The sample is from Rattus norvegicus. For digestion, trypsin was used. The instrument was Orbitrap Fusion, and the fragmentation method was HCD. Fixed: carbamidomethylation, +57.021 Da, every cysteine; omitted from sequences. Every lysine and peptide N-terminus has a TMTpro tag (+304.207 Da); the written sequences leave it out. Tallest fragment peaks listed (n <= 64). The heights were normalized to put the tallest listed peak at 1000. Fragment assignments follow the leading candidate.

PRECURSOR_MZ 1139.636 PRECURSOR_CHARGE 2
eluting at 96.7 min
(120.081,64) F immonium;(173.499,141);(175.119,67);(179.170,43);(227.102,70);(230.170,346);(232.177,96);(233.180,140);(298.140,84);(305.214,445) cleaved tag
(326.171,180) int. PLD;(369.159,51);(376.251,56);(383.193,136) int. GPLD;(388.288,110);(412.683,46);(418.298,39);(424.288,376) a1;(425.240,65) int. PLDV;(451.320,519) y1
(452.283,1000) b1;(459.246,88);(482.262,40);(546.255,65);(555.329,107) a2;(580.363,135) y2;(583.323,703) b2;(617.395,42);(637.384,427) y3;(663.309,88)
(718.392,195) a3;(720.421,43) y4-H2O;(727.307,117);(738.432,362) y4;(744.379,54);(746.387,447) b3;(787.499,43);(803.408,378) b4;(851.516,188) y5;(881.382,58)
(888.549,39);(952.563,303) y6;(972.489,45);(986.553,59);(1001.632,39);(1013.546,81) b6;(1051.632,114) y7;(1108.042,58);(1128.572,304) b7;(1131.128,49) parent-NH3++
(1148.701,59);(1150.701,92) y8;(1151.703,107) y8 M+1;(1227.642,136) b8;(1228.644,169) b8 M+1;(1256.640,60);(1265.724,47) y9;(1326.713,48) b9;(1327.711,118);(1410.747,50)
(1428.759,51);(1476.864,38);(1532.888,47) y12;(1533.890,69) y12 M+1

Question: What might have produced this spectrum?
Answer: FMYGPLDVVTLTGEK
Probability: 0.99
Could also be: none close